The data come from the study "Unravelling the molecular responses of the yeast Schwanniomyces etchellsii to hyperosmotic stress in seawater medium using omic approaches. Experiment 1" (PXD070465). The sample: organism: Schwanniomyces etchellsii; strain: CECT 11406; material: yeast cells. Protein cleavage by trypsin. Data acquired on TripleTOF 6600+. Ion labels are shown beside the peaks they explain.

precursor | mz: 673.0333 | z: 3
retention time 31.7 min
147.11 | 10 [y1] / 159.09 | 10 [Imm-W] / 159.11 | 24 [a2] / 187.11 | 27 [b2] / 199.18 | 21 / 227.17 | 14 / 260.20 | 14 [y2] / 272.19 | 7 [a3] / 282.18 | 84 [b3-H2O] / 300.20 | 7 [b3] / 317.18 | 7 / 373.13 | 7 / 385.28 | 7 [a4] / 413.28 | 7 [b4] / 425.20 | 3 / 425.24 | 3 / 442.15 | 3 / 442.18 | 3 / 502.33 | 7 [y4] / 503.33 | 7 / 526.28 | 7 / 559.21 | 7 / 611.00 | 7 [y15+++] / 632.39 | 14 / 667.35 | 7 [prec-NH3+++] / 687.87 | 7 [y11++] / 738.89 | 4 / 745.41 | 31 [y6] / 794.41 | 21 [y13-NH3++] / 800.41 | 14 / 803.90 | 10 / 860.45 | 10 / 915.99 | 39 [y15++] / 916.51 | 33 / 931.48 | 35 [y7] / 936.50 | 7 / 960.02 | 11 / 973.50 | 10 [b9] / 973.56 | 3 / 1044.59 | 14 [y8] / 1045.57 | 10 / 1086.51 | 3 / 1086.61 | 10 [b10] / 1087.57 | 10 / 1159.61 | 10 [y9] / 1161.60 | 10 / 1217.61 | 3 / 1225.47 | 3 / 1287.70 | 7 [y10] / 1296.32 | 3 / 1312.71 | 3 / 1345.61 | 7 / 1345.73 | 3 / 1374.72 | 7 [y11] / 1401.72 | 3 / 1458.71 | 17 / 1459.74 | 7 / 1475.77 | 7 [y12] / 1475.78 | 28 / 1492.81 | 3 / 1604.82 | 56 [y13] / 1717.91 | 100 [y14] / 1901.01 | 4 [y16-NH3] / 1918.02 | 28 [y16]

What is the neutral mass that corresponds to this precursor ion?
Applying (m/z − 1.00728) × 3 yields 2016.078 Da.

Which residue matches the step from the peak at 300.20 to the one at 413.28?
That is a gap of 113.08, so it matches leucine or isoleucine (L/I) (residue mass 113.08).

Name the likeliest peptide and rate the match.
VSILETSKDLWNEELIK
Confidence: 0.99